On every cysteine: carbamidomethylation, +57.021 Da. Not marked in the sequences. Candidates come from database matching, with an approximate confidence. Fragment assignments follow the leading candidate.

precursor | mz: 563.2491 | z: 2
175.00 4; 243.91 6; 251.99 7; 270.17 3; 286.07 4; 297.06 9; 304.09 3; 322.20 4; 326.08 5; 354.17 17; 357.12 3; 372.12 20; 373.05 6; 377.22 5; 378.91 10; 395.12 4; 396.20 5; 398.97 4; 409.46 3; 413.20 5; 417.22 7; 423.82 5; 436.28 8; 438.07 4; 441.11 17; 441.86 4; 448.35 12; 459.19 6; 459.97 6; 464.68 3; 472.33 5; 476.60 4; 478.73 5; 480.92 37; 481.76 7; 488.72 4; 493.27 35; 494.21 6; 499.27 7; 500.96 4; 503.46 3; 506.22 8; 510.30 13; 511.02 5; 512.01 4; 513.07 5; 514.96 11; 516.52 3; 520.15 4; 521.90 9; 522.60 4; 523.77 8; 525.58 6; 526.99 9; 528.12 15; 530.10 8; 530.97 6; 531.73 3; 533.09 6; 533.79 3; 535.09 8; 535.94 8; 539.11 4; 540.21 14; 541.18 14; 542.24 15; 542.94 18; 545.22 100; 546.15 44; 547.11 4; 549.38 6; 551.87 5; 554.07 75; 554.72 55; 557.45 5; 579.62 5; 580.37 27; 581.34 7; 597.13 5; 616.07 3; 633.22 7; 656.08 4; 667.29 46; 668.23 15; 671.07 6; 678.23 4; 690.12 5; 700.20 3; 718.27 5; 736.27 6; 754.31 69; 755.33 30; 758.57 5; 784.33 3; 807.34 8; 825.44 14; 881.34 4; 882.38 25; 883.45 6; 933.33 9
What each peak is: y1 at 175.00, y2 at 322.20, b5-18 at 354.17, b5 at 372.12, b5+i at 373.05, y4 at 436.28, b6-18 at 441.11, b6 at 459.19, y5 at 493.27, y5+i at 494.21, y11(2+) at 506.22, b7-18 at 528.12, parent-18(2+) at 554.07, y6 at 580.37, y6+i at 581.34, b8 at 633.22, y7 at 667.29, y7+i at 668.23, y8-18 at 736.27, y8 at 754.31, y8+i at 755.33, y9-18 at 807.34, y9 at 825.44, y10 at 882.38, y10+i at 883.45, b12-18 at 933.33
Peptide matches: {"GGEGASSSGGGFR": "99%"}
Elemental formula: C44H68N16O19
Precursor mass error: -0.9 ppm
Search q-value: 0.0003
Precursor neutral mass: 1124.484 Da

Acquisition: The peptides come from proteins digested with trypsin. Fragmentation by CID. Fragments were measured at unit resolution, so match them within 0.5 m/z.